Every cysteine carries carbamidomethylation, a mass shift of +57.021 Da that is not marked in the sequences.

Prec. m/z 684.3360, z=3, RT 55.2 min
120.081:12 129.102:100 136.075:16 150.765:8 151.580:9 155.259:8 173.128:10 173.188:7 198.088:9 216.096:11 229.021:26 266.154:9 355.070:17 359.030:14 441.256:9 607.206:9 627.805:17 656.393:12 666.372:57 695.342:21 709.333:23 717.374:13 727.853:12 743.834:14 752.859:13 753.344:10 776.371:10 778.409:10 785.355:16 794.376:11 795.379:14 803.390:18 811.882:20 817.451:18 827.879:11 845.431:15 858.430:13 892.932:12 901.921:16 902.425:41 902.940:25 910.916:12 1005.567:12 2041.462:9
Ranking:
  KIVSSSDVGHDEYSTQSLV (fairly high)
Bonds covered: 5 of 18 | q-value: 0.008 | Observed mass: 2049.986 Da | Residues the ladder does not order: K1-D7, V8-E12, T15-S17, L18-V19
Marked peaks:
- imm(Y), 136.075
- b12^2, 627.805
- b13^2, 709.333
- b7, 717.374
- b14-H2O^2, 743.834
- b14^2, 752.859
- b15-H2O^2, 794.376
- b17-H2O^2, 901.921
- b17^2, 910.916

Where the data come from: Sample organism: Homo sapiens. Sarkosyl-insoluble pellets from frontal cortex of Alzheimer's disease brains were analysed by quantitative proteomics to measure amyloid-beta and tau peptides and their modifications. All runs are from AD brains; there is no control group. Conditions of this sample: material: frontal cortex; clinical group: Alzheimer's disease. The proteins underwent Lys-N digestion. The peptide ions were fragmented by HCD; the mass spectrometer was Orbitrap Eclipse.